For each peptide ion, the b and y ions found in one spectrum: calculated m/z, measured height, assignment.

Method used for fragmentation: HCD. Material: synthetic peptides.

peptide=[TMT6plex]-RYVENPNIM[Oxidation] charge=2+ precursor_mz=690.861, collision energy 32
166.053 160 y1
279.137 130 y2
386.271 50 b1
389.226 60 b4^2
446.248 200 b5^2
490.233 100 y4
494.774 220 b6^2
549.335 10 b2
551.796 999 b7^2
608.338 220 b8^2
648.403 30 b3
777.446 150 b4
891.489 400 b5
1102.584 360 b7
1215.668 40 b8

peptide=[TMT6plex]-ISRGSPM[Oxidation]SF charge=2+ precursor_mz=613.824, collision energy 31
166.086 466 y1
253.118 999 y2
322.208 89 b4^2
343.254 400 b1
365.724 577 b5^2
400.154 44 y3
414.250 133 b6^2
430.286 111 b2
487.768 755 b7^2
497.206 688 y4
531.284 733 b8^2
586.387 266 b3
643.409 111 b4
730.441 400 b5
884.393 222 y8
974.529 67 b7

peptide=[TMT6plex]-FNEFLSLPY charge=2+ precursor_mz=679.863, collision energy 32
182.081 10 y1
279.134 999 y2
377.239 10 b1
392.218 20 y3
491.282 20 b2
592.334 10 y5
620.324 210 b3
739.403 30 y6
767.393 270 b4
880.477 210 b5
967.509 659 b6
1080.593 240 b7

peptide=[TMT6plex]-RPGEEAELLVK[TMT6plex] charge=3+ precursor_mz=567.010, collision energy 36
193.639 30 b1^2
335.198 90 b4^2
376.276 559 y1
386.271 60 b1
399.719 230 b5^2
435.238 120 b6^2
475.344 799 y2
499.759 999 b7^2
556.301 669 b8^2
588.428 519 y3
612.843 400 b9^2
662.377 110 b10^2
669.388 20 b4
701.512 200 y4
798.431 40 b5
830.555 60 y5
869.468 30 b6
901.592 60 y6
998.510 230 b7
1030.635 30 y7
1111.594 120 b8
1224.679 90 b9
1323.747 30 b10

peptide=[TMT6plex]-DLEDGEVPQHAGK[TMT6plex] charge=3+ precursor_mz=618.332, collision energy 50
321.200 50 y4^2
345.197 999 b1
376.276 190 y1
433.297 659 y2
458.281 370 b2
504.334 709 y3
587.324 370 b3
641.393 110 y4
702.351 709 b4
759.372 440 b5
769.452 10 y5
888.415 320 b6
987.483 20 b7

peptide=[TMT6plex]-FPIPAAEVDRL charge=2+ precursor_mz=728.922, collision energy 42
288.203 729 y2
377.239 999 b1
403.230 40 y3
435.738 20 y8^2
474.291 210 b2
502.298 120 y4
587.375 310 b3
631.341 20 y5
702.378 50 y6
755.465 70 b5
773.415 40 y7
826.502 50 b6
870.468 230 y8
955.545 50 b7
983.552 30 y9
1080.605 330 y10
1169.640 20 b9

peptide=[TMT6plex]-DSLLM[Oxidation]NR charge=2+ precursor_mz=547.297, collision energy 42
175.119 559 y1
289.162 190 y2
345.197 360 b1
432.229 410 b2
545.313 999 b3
549.281 10 y4
658.397 689 b4
749.397 30 y6
805.433 40 b5

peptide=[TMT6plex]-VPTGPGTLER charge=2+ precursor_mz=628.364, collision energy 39
175.119 390 y1
304.162 30 y2
329.239 999 b1
336.687 20 y6^2
417.246 30 y3
426.291 10 b2
464.248 30 y9^2
518.293 20 y4
527.339 50 b3
575.315 10 y5
584.361 120 b4
672.367 60 y6
729.389 90 y7
738.435 40 b6
830.437 70 y8
839.482 60 b7
927.489 889 y9
952.567 20 b8
1081.609 40 b9